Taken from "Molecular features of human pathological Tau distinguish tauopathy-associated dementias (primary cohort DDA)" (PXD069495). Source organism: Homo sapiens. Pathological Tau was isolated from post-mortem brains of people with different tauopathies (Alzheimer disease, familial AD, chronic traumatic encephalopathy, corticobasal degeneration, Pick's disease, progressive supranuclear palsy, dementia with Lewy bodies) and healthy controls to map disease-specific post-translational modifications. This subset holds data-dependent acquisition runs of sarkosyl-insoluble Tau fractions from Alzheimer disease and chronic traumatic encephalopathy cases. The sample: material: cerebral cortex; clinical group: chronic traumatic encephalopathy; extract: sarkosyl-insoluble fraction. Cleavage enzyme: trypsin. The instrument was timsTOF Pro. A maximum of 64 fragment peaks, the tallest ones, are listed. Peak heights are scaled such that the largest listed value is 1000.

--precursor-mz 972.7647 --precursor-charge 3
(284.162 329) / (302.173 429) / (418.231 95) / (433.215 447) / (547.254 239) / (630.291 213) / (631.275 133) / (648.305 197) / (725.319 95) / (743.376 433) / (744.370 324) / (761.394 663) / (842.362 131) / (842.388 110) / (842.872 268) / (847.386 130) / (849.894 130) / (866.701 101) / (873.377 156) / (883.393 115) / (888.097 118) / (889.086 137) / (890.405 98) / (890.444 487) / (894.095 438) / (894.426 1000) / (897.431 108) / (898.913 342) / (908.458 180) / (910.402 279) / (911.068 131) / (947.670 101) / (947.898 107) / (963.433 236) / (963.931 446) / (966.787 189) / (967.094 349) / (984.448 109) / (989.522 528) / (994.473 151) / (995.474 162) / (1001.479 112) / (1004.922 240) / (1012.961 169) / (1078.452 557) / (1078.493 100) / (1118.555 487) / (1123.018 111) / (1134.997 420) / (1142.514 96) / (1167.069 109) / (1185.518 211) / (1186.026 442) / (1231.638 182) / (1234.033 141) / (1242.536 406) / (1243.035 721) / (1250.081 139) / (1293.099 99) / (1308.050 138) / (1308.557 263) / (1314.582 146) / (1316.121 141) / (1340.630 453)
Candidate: STLMNTLFNTTFETEEASHHEAC[+47.9847]VR
How sure: outside chance
Measured neutral mass: 2915.272 Da
Assigned peaks: b3-H2O 284.16 | b3 302.17 | b4 433.22 | b5 547.25 | b6-H2O 630.29 | b6-NH3 631.28 | b6 648.31 | b7-H2O 743.38 | b7-NH3 744.37 | b7 761.39 | b8-H2O 890.44 | b8 908.46 | y16++ 947.90 | precursor-NH3+++ 967.09 | y17++ 1004.92 | y18++ 1078.45 | y19++ 1135.00 | y20++ 1185.52 | y20++ isotope 1186.03 | y21-NH3++ 1234.03 | y21++ 1242.54 | y21++ isotope 1243.04 | y22++ 1308.05 | y22++ isotope 1308.56